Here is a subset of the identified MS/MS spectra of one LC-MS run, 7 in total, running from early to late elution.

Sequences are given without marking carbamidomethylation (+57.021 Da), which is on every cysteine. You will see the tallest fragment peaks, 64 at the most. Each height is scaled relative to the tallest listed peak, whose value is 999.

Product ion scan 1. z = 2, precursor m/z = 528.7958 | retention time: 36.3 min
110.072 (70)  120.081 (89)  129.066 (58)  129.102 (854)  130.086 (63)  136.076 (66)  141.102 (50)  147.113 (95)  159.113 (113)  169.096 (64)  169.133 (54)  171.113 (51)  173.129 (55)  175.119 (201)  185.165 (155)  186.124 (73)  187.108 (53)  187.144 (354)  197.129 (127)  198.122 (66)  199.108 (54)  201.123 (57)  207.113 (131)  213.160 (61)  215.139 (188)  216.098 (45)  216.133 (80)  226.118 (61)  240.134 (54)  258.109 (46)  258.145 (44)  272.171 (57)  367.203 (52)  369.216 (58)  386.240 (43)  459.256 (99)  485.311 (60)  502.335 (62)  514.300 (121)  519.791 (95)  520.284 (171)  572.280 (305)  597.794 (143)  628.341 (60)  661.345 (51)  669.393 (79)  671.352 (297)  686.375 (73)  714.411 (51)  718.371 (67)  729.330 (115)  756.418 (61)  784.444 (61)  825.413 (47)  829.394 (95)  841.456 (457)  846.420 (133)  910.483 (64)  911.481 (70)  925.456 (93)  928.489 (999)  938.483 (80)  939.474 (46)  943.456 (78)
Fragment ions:
y1 175.119
y4 572.280
y5 671.352
y7 841.456
y8 928.489
b2 216.133
b4 386.240
b5 485.311
y8-H2O 910.483
b2-H2O 198.122
b2-NH3 199.108
b4-NH3 369.216
prec-H2O^2 519.791
prec-NH3^2 520.284
int VS-CO 159.113
int VS-H2O 169.096
int GL 171.113
int LV-CO 185.165
int VS 187.108
int LV 213.160
int SGL-H2O 240.134
int SGL 258.145
immonium F 120.081
immonium Y 136.076
y8-H2O M+1 911.481
What it could be:
- KSGLVSFYR (secure)
Modifications: none | Measured neutral mass: 1055.577 Da | Order not fixed by the main ion series: G3-L4, S6-Y8

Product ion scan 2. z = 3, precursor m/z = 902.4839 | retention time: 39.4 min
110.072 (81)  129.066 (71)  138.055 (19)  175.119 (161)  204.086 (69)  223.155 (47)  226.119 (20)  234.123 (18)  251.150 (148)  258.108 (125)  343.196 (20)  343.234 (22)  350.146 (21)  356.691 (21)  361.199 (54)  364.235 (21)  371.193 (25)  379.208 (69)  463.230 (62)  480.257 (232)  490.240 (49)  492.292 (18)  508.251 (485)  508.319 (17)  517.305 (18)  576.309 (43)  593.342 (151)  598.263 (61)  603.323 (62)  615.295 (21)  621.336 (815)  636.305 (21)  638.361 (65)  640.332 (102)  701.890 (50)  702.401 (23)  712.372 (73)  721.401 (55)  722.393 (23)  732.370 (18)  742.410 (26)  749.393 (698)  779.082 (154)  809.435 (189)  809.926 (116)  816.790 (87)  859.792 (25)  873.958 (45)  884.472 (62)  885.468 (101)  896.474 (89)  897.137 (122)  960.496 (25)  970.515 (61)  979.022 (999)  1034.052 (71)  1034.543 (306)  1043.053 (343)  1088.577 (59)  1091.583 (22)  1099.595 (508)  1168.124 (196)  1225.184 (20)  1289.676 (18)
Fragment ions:
y1 175.119
y10^2 517.305
y14^2 701.890
y17^2 809.435
y18^2 873.958
y20^2 979.022
y21^2 1043.053
y22^2 1099.595
y23^2 1168.124
y25^3 859.792
b2 129.066
b3 258.108
b4 371.193
b5 508.251
b6 621.336
b7 749.393
b10 1088.577
y20-NH3^2 970.515
y21-H2O^2 1034.052
y21-NH3^2 1034.543
b5-H2O 490.240
b6-H2O 603.323
b7-NH3 732.370
a4 343.196
a5 480.257
a6 593.342
a7 721.401
prec-H2O^3 896.474
int LH-CO 223.155
int QP 226.119
int LH 251.150
int LHL 364.235
int HLQ 379.208
int LHLQ 492.292
immonium H 110.072
What it could be:
- GAELHLQPLEGGTPNSAGGPGAHILRR (probable)
Modifications: none | Measured neutral mass: 2704.430 Da | Order not fixed by the main ion series: G1-A2, P8-L9, G11-T13, P14-A17, G18-R26

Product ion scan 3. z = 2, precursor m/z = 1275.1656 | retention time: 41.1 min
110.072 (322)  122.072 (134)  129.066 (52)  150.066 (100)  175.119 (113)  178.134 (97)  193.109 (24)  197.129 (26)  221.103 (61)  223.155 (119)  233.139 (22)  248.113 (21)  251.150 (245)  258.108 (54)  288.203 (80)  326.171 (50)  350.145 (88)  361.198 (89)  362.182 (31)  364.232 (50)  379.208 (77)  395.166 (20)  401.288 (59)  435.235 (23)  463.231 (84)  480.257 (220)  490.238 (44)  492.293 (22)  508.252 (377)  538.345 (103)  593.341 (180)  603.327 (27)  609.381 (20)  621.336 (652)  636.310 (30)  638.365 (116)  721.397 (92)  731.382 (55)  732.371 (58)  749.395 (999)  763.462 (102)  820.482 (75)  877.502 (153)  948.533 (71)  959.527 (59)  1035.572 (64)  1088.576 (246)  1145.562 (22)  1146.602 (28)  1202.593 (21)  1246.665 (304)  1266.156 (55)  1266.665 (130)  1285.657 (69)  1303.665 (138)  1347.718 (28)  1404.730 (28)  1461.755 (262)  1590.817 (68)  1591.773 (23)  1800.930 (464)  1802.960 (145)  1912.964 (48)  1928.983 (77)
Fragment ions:
y1 175.119
y2 288.203
y3 401.288
y4 538.345
y5 609.381
y7 763.462
y8 820.482
y9 877.502
y10 948.533
y11 1035.572
y13 1246.665
y14 1347.718
y15 1404.730
y16 1461.755
y16^2 731.382
y17 1590.817
y19 1800.930
y20 1928.983
y23^2 1146.602
b2 129.066
b3 258.108
b5 508.252
b6 621.336
b7 749.395
b9 959.527
b10 1088.576
b13 1303.665
b5-H2O 490.238
b6-H2O 603.327
b7-NH3 732.371
b13-H2O 1285.657
a5 480.257
a6 593.341
a7 721.397
prec-H2O^2 1266.156
prec-NH3^2 1266.665
int LH-CO 223.155
int LH 251.150
int LHL 364.232
int HLQ 379.208
int LHLQ 492.293
immonium H 110.072
What it could be:
- GAELHLQPLEGGTPNSAGGPGAHILR (secure)
Modifications: none | Measured neutral mass: 2548.317 Da | Order not fixed by the main ion series: G1-A2, L4-H5, P8-L9, P14-N15, P20-G21

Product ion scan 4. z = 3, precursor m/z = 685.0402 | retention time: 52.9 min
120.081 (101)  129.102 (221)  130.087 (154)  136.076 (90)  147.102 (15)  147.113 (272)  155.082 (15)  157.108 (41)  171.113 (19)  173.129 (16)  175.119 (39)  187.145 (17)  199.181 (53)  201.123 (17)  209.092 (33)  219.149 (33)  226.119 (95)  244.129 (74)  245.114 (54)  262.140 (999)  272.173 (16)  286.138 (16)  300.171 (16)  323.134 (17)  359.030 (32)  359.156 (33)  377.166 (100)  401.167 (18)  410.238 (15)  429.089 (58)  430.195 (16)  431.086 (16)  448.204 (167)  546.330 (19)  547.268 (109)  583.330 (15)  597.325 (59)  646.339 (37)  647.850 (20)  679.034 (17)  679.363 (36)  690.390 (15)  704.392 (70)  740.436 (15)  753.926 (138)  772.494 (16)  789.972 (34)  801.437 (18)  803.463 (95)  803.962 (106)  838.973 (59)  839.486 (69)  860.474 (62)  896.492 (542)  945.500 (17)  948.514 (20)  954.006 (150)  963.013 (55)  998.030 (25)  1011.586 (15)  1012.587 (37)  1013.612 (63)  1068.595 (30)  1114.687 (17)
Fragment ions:
y1 147.113
y2 262.140
y3 377.166
y4 448.204
y5 547.268
y6 646.339
y8 860.474
b10^2 597.325
b11^2 647.850
b12^2 704.392
b13^2 753.926
b14^2 803.463
b15^2 838.973
b16^2 896.492
b17^2 954.006
y1-H2O 129.102
y1-NH3 130.087
y2-H2O 244.129
y2-NH3 245.114
y3-H2O 359.156
y4-H2O 430.195
b7-NH3 801.437
b8-NH3 948.514
b17-NH3^2 945.500
prec-H2O^3 679.034
prec-NH3^3 679.363
int VA 171.113
int SL-CO 173.129
int SL 201.123
int VAD 286.138
int VADD 401.167
immonium F 120.081
b14^2 M+1 803.962
What it could be:
- RFASLSRFVETLVVADDK (probable)
Modifications: none | Measured neutral mass: 2052.099 Da | Order not fixed by the main ion series: R1-E10

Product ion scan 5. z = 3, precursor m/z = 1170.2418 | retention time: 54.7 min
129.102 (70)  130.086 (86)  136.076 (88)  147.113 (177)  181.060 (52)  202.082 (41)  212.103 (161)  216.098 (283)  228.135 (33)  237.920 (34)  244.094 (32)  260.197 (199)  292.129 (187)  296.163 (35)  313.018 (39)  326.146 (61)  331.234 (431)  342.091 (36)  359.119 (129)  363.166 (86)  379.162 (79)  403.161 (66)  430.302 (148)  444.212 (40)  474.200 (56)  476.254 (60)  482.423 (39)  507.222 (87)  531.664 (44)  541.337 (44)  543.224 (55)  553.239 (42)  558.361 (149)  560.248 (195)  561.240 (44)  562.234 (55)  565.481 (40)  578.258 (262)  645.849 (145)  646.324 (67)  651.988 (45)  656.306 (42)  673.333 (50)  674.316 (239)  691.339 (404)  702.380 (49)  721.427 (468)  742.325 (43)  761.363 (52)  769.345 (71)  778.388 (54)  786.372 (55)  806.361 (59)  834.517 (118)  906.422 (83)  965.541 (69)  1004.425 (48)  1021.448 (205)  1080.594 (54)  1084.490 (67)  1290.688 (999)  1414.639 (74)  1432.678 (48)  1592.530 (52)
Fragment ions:
y1 147.113
y2 260.197
y3 331.234
y4 430.302
y5 558.361
y6 721.427
y7 834.517
y8 965.541
y11 1290.688
y11^2 645.849
y12^2 702.380
b2 216.098
b3 379.162
b4 507.222
b5 578.258
b6 691.339
b8 906.422
b9 1021.448
b13 1432.678
y1-H2O 129.102
y1-NH3 130.086
y5-NH3 541.337
b5-H2O 560.248
b5-NH3 561.240
b6-H2O 673.333
b6-NH3 674.316
b9-NH3 1004.425
b13-H2O 1414.639
int NS 202.082
int PN 212.103
int NL 228.135
int QD 244.094
int QY 292.129
int PNN 326.146
int DQD 359.119
int YQA 363.166
int LSQD 444.212
int YQAL 476.254
immonium Y 136.076
What it could be:
- SQYQALSQDPNSLSNLDQDLPNNMIYQVAIK isolated at M+1 (probable)
Modifications: none | Measured neutral mass: 3507.704 Da (M+1 peak) | Order not fixed by the main ion series: S1-Q2, S7-Q8, P10-L13, S14-D19, P21-N23

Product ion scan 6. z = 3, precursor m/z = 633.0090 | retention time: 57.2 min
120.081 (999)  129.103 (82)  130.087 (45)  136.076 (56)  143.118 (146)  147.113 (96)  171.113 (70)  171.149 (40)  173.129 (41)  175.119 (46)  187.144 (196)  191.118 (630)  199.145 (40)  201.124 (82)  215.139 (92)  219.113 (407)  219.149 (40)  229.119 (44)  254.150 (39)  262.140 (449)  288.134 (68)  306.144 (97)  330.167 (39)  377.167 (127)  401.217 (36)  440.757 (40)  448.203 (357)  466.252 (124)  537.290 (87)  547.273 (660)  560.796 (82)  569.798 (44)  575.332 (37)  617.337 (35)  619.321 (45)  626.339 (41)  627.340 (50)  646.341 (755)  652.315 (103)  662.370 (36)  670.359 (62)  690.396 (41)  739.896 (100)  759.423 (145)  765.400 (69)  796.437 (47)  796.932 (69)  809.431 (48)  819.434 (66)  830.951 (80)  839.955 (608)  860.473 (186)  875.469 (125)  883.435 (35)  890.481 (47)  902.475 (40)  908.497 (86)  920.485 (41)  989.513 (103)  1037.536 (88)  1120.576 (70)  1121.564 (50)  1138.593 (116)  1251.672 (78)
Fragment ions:
y1 147.113
y2 262.140
y3 377.167
y4 448.203
y5 547.273
y6 646.341
y7 759.423
y8 860.473
y9 989.513
y13^2 739.896
y14^2 796.437
y15^2 839.955
y16^2 875.469
b2 219.113
b3 306.144
b7 809.431
b8 908.497
b9 1037.536
b10 1138.593
b10^2 569.798
b11 1251.672
b11^2 626.339
y1-H2O 129.103
y1-NH3 130.087
y15-H2O^2 830.951
b3-H2O 288.134
b4-H2O 401.217
b8-H2O 890.481
b10-H2O 1120.576
b10-NH3 1121.564
b10-H2O^2 560.796
b11-H2O^2 617.337
a2 191.118
int VA-CO 143.118
int VA 171.113
int VV-CO 171.149
int SL-CO 173.129
int TL-CO 187.144
int VV 199.145
int SL 201.124
int TL 215.139
int VE 229.119
int VET 330.167
immonium F 120.081
y14^2 M+1 796.932
What it could be:
- FASLSRFVETLVVADDK (secure)
Modifications: none | Measured neutral mass: 1896.005 Da | Order not fixed by the main ion series: S5-F7

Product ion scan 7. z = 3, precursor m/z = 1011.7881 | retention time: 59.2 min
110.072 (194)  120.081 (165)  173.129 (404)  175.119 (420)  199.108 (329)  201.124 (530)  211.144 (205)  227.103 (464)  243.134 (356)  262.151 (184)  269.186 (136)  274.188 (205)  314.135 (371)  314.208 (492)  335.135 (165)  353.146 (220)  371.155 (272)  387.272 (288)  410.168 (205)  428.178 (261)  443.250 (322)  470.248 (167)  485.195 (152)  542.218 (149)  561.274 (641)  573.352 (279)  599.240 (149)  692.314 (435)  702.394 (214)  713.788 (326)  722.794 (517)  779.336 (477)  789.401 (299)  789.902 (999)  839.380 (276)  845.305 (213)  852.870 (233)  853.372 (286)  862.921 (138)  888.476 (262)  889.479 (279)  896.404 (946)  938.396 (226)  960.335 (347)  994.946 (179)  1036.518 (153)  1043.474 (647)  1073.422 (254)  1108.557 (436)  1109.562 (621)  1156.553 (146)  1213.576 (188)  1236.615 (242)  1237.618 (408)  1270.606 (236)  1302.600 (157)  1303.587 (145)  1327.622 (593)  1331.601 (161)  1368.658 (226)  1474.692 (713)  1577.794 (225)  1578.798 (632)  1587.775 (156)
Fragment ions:
y1 175.119
y2 262.151
y5 561.274
y6 692.314
y7 839.380
y8 896.404
y9 1043.474
y10 1156.553
y11 1213.576
y12 1270.606
y13 1327.622
y14 1474.692
y15 1587.775
y16^2 862.921
y19^2 1036.518
y25^2 1302.600
immonium H 110.072
immonium F 120.081
What it could be:
- [Acetyl]-EGSGGGGGMDDIFSHIFGGGLFGFMGNQSR (probable)
Modifications: acetylation on the N-terminus | Measured neutral mass: 3032.342 Da | Order not fixed by the main ion series: E1-G5, G6-D11, I12-S14, G26-Q28

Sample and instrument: The biological source of the sample is Homo sapiens. Enzyme used for proteolysis: trypsin. Spectra were acquired by HCD fragmentation.